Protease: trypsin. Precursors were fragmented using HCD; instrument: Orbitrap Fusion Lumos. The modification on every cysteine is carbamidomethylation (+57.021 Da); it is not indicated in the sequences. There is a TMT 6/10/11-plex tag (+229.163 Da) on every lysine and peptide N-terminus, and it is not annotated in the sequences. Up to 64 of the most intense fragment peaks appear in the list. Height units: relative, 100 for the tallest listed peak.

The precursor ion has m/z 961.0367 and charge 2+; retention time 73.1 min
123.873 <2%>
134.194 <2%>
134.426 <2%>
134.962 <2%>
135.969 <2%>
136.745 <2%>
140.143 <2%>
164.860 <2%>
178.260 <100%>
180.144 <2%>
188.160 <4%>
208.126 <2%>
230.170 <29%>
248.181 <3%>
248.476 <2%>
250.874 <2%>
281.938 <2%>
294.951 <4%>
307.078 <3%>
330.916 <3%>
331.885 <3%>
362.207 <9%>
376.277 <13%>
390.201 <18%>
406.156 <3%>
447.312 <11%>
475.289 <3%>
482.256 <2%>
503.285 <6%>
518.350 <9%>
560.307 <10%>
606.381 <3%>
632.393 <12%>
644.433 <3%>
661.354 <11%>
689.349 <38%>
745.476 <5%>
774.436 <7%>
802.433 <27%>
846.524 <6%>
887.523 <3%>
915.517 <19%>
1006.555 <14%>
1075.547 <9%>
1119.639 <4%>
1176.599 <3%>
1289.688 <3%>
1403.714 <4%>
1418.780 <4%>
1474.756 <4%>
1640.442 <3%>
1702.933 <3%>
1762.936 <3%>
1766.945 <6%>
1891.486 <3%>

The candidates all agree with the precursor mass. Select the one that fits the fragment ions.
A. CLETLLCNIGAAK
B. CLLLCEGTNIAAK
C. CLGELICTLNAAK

C: CLGELICTLNAAK. b and y ion matches: 8 for A, 12 for B and 20 for C.

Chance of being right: 99%
Marked peaks:
230.170  whole tag
362.207  a1
376.277  y1
390.201  b1
447.312  y2
475.289  a2
503.285  b2
518.350  y3
560.307  b3
632.393  y4
661.354  a4
689.349  b4
745.476  y5
774.436  a5
802.433  b5
846.524  y6
887.523  a6
915.517  b6
1006.555  y7
1075.547  b7
1119.639  y8
1176.599  b8
1289.688  b9
1403.714  b10
1418.780  y11
1474.756  b11